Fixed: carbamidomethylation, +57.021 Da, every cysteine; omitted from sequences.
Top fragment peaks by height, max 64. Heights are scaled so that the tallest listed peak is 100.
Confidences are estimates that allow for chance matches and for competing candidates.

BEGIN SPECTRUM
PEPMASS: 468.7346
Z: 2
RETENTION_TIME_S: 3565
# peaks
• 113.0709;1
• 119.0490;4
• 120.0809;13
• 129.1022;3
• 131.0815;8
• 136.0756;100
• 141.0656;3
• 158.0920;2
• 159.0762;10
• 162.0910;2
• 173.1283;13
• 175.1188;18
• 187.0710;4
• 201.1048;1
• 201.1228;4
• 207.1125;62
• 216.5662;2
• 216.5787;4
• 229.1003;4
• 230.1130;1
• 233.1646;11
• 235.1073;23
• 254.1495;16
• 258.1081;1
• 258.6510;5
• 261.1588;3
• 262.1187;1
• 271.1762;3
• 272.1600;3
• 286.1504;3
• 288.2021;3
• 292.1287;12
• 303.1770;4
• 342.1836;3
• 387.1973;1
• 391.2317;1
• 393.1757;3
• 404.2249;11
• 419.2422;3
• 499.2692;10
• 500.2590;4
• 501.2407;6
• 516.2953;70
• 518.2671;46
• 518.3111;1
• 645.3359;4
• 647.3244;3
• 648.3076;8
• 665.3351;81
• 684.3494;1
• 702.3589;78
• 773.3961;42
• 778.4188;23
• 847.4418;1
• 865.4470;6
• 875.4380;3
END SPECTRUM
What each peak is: 136.0756 is imm(Y); 158.0920 is y_1-NH3; 159.0762 is GE-CO internal; 175.1188 is y_1; 187.0710 is GE internal; 201.1048 is PM-CO internal; 207.1125 is a_2; 229.1003 is PM internal; 235.1073 is b_2; 258.1081 is AGE internal; 258.6510 is y_4²⁺; 271.1762 is y_2-NH3; 288.2021 is y_2; 292.1287 is b_3; 342.1836 is PML internal; 387.1973 is y_7²⁺; 419.2422 is y_3; 499.2692 is y_4-NH3; 516.2953 is y_4; 645.3359 is y_5; 684.3494 is y_6-H2O; 702.3589 is y_6; 773.3961 is y_7
Assignment: YAGEPMLR, probability 0.99
PTMs: none; Elemental formula: C41H65N11O12S; Calculated monoisotopic mass: 935.4535 Da; Explained intensity: 61%; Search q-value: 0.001; Observed mass: 935.455 Da

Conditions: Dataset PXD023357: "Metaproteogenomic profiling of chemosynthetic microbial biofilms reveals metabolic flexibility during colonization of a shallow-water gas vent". Experimental condition: organism: microbial mat metagenome (Epsilon- and Gammaproteobacteria); material: filamentous microbial biofilm; setting: shallow-water marine gas vent, about 3 m depth; extract: total protein, Laemmli buffer and urea, in-gel trypsin digest; method: label-free nanoLC-MS/MS, C18, Q Exactive HF, data-dependent acquisition. The protease here was trypsin.